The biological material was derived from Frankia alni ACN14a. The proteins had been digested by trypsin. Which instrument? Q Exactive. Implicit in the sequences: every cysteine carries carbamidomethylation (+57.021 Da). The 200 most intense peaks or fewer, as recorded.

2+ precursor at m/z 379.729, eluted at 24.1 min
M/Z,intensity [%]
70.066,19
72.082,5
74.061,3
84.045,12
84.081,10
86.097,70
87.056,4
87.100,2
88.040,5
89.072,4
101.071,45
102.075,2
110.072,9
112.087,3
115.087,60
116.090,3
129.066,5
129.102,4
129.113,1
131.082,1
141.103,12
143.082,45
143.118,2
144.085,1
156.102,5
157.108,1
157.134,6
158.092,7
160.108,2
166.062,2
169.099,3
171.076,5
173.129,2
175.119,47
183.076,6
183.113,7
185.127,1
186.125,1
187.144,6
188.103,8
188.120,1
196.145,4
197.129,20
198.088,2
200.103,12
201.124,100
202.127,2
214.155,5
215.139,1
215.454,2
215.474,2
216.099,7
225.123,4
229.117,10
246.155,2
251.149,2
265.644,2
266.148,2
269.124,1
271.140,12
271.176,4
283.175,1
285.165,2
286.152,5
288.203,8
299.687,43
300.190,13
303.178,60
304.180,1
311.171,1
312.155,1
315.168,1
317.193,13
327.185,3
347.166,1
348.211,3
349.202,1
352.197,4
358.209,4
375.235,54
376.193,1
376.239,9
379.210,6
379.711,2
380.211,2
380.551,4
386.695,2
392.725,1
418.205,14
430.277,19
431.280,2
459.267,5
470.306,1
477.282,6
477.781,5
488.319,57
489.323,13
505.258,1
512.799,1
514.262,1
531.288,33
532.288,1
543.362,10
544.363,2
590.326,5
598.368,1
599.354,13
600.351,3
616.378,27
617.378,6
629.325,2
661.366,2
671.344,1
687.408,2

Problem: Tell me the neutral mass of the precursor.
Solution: 757.443 Da = 2 × (m/z − 1.00728).

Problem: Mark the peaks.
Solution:
immonium Q-NH3	84.045
immonium L/I	86.097
immonium L/I iso1	87.100
immonium Q	101.071
immonium Q iso1	102.075
immonium R-NH3	112.087
a2	115.087
a2 iso1	116.090
immonium R	129.113
b2	143.082
b2 iso1	144.085
y1-H2O	157.108
y1-NH3	158.092
internal-IS-CO	173.129
y1	175.119
internal-IS-H2O	183.113
internal-AQ	200.103
internal-IS	201.124
internal-IS iso1	202.127
b3	271.140
y2-NH3	271.176
y2	288.203
y5-H2O++	299.687
y5-H2O++ iso1	300.190
y3-NH3	358.209
y3	375.235
y3 iso1	376.239
y4-H2O	470.306
y4	488.319
y4 iso1	489.323
y5-H2O	598.368
y5-NH3	599.354
y5	616.378
y5 iso1	617.378
y6	687.408

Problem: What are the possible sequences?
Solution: AAQISLR, confident, 99%